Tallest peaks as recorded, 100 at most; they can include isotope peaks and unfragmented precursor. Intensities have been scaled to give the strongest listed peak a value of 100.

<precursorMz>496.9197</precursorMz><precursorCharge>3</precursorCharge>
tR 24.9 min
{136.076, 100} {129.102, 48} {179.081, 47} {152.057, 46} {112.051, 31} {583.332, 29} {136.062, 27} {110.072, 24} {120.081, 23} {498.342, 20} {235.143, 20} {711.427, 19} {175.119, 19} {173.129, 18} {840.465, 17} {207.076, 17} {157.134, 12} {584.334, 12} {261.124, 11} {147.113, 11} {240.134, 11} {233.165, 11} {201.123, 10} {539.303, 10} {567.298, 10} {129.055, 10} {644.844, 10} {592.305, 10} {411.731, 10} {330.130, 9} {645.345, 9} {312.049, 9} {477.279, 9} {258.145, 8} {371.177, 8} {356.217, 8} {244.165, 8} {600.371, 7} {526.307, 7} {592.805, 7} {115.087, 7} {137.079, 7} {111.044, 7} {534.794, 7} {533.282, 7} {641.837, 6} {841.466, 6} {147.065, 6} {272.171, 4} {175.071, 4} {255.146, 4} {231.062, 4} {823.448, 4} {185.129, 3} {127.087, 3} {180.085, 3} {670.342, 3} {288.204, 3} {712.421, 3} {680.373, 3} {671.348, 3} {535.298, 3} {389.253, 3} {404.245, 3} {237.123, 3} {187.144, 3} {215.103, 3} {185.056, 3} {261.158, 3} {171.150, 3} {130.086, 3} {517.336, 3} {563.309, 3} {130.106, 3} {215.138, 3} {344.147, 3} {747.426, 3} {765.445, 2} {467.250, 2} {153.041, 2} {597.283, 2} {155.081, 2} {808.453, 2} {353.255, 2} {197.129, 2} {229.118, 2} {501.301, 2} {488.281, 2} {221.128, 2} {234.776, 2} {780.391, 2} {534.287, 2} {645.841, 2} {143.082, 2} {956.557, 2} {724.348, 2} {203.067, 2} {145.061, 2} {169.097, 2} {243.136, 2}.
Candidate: [Carbamyl]-YVDDIEKGHTLR
P(correct): 0.99
Calculated mass: 1487.7369 Da
Precursor error: +0.3 ppm
Share of listed intensity explained: 42%
Protein: KN motif and ankyrin repeat domain-containing protein 2 (KANK2, Q63ZY3)
Residues: 49-60
Species: Homo sapiens
Precursor neutral mass: 1487.737 Da
Residues whose order the peaks leave open: none
Ion assignments: immonium H (110.072), immonium Y (136.076), immonium Y 13C (137.079), y1 (175.119), a1 (179.081), a1 13C (180.085), b1 (207.076), y4-17^2+ (255.146), y2 (288.204), internal-VDD (330.130), internal-DDI (344.147), y6^2+ (356.217), y3 (389.253), y7-18^2+ (411.731), y8^2+ (477.279), y4 (526.307), y9^2+ (534.794), y9^2+ 13C (535.298), y5 (583.332), y5 13C (584.334), y10^2+ (592.305), y10^2+ 13C (592.805), y11^2+ (641.837), y6 (711.427), y7-17 (823.448), y7 (840.465), y7 13C (841.466)

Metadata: Sample origin: Homo sapiens. The sample: material: lung tissue; clinical group: lung squamous cell carcinoma tumor; method: label-free LC-MS/MS, Q Exactive, basic reversed-phase fractionation; fraction: bRPLC fraction 05. The peptides result from digestion with trypsin. MS2 fragmentation method: HCD.